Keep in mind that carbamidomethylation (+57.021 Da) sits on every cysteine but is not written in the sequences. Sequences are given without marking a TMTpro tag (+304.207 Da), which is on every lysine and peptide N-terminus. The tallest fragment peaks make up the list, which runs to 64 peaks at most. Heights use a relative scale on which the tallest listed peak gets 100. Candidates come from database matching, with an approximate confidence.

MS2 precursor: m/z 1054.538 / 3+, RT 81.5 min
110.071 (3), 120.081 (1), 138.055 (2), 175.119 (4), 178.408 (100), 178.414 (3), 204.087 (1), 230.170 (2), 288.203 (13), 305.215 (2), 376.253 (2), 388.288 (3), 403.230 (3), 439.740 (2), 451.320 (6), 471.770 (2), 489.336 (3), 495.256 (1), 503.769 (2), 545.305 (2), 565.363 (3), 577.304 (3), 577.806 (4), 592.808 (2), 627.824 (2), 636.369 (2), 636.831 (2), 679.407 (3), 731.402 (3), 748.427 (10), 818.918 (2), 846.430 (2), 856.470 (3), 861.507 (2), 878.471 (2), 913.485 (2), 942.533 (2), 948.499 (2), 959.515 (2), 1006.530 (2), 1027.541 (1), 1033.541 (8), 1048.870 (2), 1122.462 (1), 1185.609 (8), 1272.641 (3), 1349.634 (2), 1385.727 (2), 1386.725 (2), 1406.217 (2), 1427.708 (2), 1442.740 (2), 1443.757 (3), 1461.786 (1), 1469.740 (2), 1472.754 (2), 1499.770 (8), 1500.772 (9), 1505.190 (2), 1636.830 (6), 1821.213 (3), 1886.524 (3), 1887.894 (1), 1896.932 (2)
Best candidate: ALM(+15.99)NQQFLCVHGGLSPEINTLDDIR (confidence 0.99)
Modifications: oxidation on M3
Chemical formula: C130[13C]7H222N36[15N]2O43S2
Intensity explained: 33%
Bond coverage: 16 of 24
Protein match: Protein phosphatase 3 catalytic subunit alpha (PPP3CA, Q08209)
Position in protein: 189-213
Taxon: Homo sapiens
Neutral mass: 3160.592 Da
Order not fixed by the main ion series: N4-Q5, F7-V10, P16-E17, N19-D22
Fragment annotation:
y2	288.203
y14 13C	1500.772
y14	1499.770
y10	1185.609
y15	1636.830
y1	175.119
imm. H	110.071
b2	489.336
y11	1272.641
y3	403.230
b3	636.369
y15^2	818.918
y8	959.515
tag ion	305.215
b1	376.253
b5	878.471
y13	1442.740
y12 13C	1386.725
precursor-NH3^3	1048.870
y7	846.430
b6	1006.530
y12	1385.727
y11-H2O^2	627.824
y11^2	636.831
b6-CH4SO	942.533
imm. F	120.081
b10-CH4SO	1461.786

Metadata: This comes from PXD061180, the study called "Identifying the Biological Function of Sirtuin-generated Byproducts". The sample under study is from Homo sapiens. Recorded for this sample: strain: HCT116; material: cell lysate; extract: soluble fraction after 48-58 °C heat gradient; multiplexed treatments: water control, O-acetyl-ADP-ribose, ADP-ribose, nicotinamide, NAD, AMP (1 mM each). Proteolysis was carried out with trypsin. Instrument: Orbitrap Fusion Lumos; fragmentation: HCD.